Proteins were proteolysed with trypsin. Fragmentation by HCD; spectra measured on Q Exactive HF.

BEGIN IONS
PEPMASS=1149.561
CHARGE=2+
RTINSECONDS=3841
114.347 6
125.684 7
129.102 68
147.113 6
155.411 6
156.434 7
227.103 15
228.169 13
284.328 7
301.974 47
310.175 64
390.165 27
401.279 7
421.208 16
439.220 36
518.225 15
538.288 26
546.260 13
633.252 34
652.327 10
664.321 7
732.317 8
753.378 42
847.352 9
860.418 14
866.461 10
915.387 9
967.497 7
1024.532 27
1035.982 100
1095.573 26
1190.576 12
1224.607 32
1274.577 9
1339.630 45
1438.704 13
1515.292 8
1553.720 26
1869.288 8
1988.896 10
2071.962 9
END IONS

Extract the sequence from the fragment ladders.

For the precursor at m/z 1149.561 in charge state 2+, the neutral mass is 2297.107 Da.

y ladder from the C-terminus, baseline water + proton = 19.018:
y1 147.113: +128.095 = K
y2 310.175: +163.062 = Y
y3 439.220: +129.045 = E
y4 538.288: +99.068 = V
y5 652.327: +114.039 = N
y6 753.378: +101.051 = T
y7 866.461: +113.083 = L/I
y8 967.497: +101.036 = T
y9 1024.532: +57.035 = G
y10 1095.573: +71.041 = A
y11 1224.607: +129.034 = E
y12 1339.630: +115.023 = D
y13 1438.704: +99.074 = V
y14 1553.720: +115.016 = D
Delta (MH+ - last y): 744.39 = a gap (residues unknown)

Reading the b ions from the N-terminus, with a proton (1.007) as the start:
b2 228.169: +227.162 = possibly K + V (order not shown)
b ion 860.418: +632.249 = a gap (residues unknown)
b ion 1274.577: +414.159 = a gap (residues unknown)

Joining the ladders at b 228.169 and y 1553.720: 517.23 = a gap (residues unknown)

Putting the steps together: {227.162}{517.23}DVDEAGTLTNVEYK. This is not a full sequence. Leu and Ile weigh the same, so both are written L.

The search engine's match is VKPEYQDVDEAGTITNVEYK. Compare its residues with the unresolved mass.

227.162 = VK (calculated 227.163)
517.23 = PEYQ (calculated 517.217)
Total: 2297.106 Da calculated, 2297.107 Da from the precursor.

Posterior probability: 0.99
Ions assigned: y1 +K 147.113 | y2 +Y 310.175 | y3 +E 439.220 | y4 +V 538.288 | y5 +N 652.327 | y6 +T 753.378 | y7 +I 866.461 | y8 +T 967.497 | y9 +G 1024.532 | y10 +A 1095.573 | y11 +E 1224.607 | y12 +D 1339.630 | y13 +V 1438.704 | y14 +D 1553.720 | y18^2 1035.982 | b2 +VK 228.169 | b7 860.418 | b11 1274.577 | y1-H2O 129.102 | y3-H2O 421.208 | internal PE 227.103 | internal PEY 390.165 | internal PEYQ 518.225 | internal PEYQD 633.252 | internal PEYQDV 732.317